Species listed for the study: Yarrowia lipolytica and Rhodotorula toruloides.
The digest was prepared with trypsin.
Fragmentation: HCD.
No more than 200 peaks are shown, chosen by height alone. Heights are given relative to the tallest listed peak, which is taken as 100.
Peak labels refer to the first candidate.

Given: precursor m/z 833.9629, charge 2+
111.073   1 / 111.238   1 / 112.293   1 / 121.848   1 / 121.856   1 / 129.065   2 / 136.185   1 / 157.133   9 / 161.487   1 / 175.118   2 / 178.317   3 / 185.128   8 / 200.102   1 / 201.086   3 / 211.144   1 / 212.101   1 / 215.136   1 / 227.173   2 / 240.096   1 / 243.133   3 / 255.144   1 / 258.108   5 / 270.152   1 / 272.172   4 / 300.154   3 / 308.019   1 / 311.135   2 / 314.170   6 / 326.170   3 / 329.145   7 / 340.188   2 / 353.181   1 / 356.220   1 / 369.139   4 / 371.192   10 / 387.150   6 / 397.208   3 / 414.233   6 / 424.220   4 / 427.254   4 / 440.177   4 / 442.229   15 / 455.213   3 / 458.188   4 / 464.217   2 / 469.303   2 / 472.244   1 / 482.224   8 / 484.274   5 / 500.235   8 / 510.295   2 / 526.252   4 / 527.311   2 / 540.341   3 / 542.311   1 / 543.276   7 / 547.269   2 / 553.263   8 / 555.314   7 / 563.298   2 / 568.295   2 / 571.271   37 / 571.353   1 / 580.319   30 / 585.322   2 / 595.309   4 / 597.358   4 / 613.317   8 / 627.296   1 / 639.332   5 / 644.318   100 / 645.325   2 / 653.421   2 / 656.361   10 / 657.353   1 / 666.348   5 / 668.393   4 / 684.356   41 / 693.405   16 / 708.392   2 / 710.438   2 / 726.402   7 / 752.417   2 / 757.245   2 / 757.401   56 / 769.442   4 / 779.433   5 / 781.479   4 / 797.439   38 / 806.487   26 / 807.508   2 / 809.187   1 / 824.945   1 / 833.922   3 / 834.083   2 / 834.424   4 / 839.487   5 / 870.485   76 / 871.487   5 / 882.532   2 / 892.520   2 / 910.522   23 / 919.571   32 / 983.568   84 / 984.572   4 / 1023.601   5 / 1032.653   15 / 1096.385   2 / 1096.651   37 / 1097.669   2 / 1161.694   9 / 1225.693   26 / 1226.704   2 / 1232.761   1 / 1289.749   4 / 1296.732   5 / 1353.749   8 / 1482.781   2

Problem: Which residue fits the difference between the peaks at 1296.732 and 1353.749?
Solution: The residue mass of glycine (G) is 57.021, which matches the gap of 57.017.

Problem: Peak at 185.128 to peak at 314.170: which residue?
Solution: Difference 129.042, in line with glutamate (E) (residue mass 129.043).

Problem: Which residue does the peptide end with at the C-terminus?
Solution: R (arginine).

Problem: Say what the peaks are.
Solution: 129.065 internal-GA, 157.133 a2, 175.118 y1, 185.128 b2, 201.086 internal-AE, 211.144 internal-IP, 227.173 internal-II, 240.096 internal-EGA-H2O, 243.133 internal-LE, 255.144 y2-NH3, 258.108 internal-EGA, 272.172 y2, 300.154 internal-LEG, 314.170 b3, 353.181 b4-H2O, 356.220 internal-EII, 371.192 b4, 387.150 internal-EGAE, 414.233 a5, 424.220 b5-H2O, 427.254 internal-AEII, 442.229 b5, 469.303 internal-EIII, 543.276 a6, 547.269 y5, 553.263 b6-H2O, 571.271 b6, 580.319 y6-CH4SO, 627.296 y6-NH3, 644.318 y6, 645.325 y6 13C, 656.361 a7, 666.348 b7-H2O, 684.356 b7, 693.405 y7-CH4SO, 757.401 y7, 769.442 a8, 779.433 b8-H2O, 797.439 b8, 806.487 y8-CH4SO, 870.485 y8, 871.487 y8 13C, 882.532 a9, 892.520 b9-H2O, 910.522 b9, 919.571 y9-CH4SO, 983.568 y9, 984.572 y9 13C, 1023.601 b10, 1032.653 y10-CH4SO, 1096.651 y10, 1161.694 y11-CH4SO, 1225.693 y11, 1226.704 y11 13C, 1289.749 y13-CH4SO, 1296.732 y12, 1353.749 y13

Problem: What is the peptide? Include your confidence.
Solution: ALEGAEIIIIPAGM[Oxidation]PR (near certain, 99%)

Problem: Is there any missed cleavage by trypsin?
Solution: Missed cleavages: none.

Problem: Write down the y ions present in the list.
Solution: y1, y2, y5, y6, y7, y8, y9, y10, y11, y12 and y13.

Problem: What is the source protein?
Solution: malate dehydrogenase (FGENESH: predicted gene_15.109, A0A0K3CQJ5, Rhodotorula toruloides), residues 2174 to 2189 (other genes whose proteins hold it: 3).

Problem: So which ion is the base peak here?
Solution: For m/z 644.318, the assignment is y6: the last 6 residues (PAGMPR), charge 1+.